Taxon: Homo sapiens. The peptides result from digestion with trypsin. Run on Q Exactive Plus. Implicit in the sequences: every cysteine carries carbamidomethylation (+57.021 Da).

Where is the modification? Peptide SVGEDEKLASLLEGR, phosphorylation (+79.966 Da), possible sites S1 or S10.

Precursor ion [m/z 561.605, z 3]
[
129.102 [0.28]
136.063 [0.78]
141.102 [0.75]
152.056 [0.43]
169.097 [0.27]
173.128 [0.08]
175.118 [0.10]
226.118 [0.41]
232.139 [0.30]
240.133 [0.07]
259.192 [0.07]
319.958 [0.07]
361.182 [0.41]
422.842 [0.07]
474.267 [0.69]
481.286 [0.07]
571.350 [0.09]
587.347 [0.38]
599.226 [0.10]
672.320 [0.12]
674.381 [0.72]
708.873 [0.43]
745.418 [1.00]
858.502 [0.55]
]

Checked against y6 at 674.381, y7 at 745.418 and y8 at 858.502: S1 fits, no fit for S10. With the modification at S1, the peptide reads S[+79.9663]VGEDEKLASLLEGR.

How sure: very high, 99%
Annotation:
169.097 b2-H3PO4
175.118 y1
226.118 b3-H3PO4
232.139 y2
361.182 y3
474.267 y4
587.347 y5
599.226 b6-H3PO4
674.381 y6
708.873 y13++
745.418 y7
858.502 y8